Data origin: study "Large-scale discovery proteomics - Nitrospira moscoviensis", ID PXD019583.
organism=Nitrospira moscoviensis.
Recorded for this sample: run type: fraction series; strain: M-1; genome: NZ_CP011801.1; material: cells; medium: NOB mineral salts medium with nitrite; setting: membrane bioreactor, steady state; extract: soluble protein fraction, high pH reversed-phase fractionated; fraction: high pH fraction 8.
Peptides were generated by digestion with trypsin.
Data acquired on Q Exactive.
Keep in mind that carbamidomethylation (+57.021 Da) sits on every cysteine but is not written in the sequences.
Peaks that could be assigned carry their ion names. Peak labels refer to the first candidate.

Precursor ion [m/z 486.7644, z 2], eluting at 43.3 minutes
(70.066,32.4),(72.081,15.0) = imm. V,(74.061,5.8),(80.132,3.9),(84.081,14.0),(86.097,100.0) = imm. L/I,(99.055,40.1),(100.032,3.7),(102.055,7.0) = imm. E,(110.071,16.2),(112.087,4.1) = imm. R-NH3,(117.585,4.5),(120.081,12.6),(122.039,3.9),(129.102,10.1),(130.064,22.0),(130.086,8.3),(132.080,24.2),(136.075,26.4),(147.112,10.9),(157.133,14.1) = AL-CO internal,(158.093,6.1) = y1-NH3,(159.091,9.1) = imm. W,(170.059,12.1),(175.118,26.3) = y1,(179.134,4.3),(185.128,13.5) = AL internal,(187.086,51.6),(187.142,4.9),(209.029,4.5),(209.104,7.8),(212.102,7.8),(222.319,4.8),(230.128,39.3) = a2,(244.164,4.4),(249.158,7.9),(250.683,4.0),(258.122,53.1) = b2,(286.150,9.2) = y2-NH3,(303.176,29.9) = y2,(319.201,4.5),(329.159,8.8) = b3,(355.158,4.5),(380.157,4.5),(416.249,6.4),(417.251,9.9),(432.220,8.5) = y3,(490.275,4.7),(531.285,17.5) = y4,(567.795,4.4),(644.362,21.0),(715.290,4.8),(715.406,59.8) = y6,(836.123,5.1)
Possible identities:
1. AWALVEQR (99%)
PTMs: none | Formula: C44H69N13O12 | Calculated mass: 971.5189 Da | Precursor mass error: -4.7 ppm | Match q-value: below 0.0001 | Protein: Lipopolysaccharide core biosynthesis glycosyltransferase WaaE (waaE, A0A0K2GH34) | Protein positions: 243-250 | Protein's organism: Nitrospira moscoviensis | Residues the ladder does not order: A1-W2